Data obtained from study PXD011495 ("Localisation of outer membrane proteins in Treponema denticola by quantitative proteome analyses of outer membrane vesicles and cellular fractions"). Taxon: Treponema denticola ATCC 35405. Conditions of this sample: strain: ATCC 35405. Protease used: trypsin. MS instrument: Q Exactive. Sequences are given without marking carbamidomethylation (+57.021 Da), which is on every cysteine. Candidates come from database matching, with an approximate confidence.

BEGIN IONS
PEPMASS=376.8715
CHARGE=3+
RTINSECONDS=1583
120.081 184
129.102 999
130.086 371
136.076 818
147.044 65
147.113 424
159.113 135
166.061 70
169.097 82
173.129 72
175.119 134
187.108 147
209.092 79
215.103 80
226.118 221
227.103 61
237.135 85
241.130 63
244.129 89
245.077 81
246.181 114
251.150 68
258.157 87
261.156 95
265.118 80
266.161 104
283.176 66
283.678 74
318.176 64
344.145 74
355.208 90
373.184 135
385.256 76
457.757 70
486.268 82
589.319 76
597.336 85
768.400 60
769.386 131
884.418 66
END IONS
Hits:
1. VDTRLPEGNK	90%
Modifications: none; Precursor mass error: -0.7 ppm; Share of listed intensity explained: 43%; Bond coverage: 4 of 9; Protein: DNA repair protein RecN (recN, Q73N55); Taxon: Treponema denticola; Precursor neutral mass: 1127.593 Da; Order not fixed by the main ion series: V1-D2, T3-E7
Annotation: 129.102 y1-H2O, 130.086 y1-NH3, 147.113 y1, 187.108 a2, 215.103 b2, 244.129 y2-NH3, 261.156 y2, 318.176 y3, 373.184 internal-DTR, 457.757 y8²⁺, 486.268 internal-DTRL